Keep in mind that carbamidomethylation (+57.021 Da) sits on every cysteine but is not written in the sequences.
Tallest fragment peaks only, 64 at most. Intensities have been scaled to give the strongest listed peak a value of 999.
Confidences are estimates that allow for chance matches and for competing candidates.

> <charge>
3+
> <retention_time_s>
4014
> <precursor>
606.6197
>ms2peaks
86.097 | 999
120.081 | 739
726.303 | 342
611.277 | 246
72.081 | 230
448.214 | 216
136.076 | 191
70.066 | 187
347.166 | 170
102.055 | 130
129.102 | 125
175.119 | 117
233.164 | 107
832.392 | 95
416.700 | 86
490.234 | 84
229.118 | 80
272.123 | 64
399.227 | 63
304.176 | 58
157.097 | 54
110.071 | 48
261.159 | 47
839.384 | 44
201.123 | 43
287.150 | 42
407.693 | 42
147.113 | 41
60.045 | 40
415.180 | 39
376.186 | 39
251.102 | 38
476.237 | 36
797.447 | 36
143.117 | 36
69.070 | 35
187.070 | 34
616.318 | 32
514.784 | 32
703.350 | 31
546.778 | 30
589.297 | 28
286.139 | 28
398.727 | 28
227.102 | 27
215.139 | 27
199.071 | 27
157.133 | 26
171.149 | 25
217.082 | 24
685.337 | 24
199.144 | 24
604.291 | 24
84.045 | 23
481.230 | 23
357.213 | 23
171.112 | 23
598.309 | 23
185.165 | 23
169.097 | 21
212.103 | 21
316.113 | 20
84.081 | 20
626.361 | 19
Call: FRPAGSSEFIDYTGDR [99%]
Mass error: -0.4 ppm
Share of listed intensity explained: 78%
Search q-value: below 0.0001
Source protein: Protein disulfide-isomerase (CNAG_06240, J9VW50)
Precursor neutral mass: 1816.837 Da
Identified fragments: [(60.05, "Imm-S"), (70.07, "Imm-P"), (84.05, "Imm-E-H2O"), (86.10, "Imm-L/I"), (102.06, "Imm-E"), (120.08, "Imm-F"), (136.08, "Imm-Y"), (169.10, "internal PA"), (175.12, "y1"), (199.07, "internal SE-H2O"), (201.12, "internal ID-CO"), (217.08, "internal SE"), (229.12, "internal ID"), (233.16, "internal FI-CO"), (261.16, "internal FI"), (287.15, "b2-NH3"), (304.18, "b2"), (347.17, "y3"), (376.19, "internal FID"), (407.69, "b8-H2O 2+"), (416.70, "b8 2+"), (448.21, "y4"), (481.23, "b9-H2O 2+"), (490.23, "b9 2+"), (546.78, "b10 2+"), (598.31, "b6-H2O"), (604.29, "b11 2+"), (611.28, "y5"), (616.32, "b6"), (685.34, "b7-H2O"), (703.35, "b7"), (726.30, "y6"), (832.39, "b8"), (839.38, "y7")]

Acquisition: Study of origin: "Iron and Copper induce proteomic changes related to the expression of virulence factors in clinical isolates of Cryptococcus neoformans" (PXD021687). The sample was sourced from Cryptococcus neoformans VNI. The study asks how combined iron and copper exposure changes the cytoplasmic proteome of two clinical isolates of Cryptococcus neoformans var. grubii VNI with high and low pathogenicity. Each isolate was grown in minimal medium with or without 50 µM iron plus 500 µM copper, in four biological replicates, and the conditions were compared by label-free quantitative proteomics. Recorded for this sample: strain: clinical isolate 2807 (VNI); material: cytoplasmic protein extract of yeast cells; medium: minimal medium. Enzyme: trypsin. Instrument | Q Exactive HF.